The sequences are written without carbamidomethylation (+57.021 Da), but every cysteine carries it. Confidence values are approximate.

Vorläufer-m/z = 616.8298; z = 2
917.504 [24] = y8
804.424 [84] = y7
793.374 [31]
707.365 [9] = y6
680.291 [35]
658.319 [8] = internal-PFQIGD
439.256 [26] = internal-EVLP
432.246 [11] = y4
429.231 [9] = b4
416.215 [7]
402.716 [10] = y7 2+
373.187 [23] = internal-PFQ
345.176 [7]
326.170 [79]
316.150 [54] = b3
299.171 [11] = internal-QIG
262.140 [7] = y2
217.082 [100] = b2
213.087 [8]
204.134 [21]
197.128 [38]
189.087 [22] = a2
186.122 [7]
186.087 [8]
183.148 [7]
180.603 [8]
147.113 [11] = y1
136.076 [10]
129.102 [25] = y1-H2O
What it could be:
* SEVLPFQIGDK [99%]
PTMs: none | Calculated monoisotopic mass: 1231.6449 Da | Intensity explained: 62% | Bond coverage: 7 of 10 | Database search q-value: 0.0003 | Observed mass: 1231.645 Da

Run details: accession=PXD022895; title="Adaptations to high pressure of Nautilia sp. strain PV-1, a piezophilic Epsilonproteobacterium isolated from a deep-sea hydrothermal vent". This one is from Nautilia sp. PV-1. The sample: strain: PV-1; material: cells; genome: NZ_CP026530. The proteins underwent trypsin digestion. The instrument was Q Exactive HF.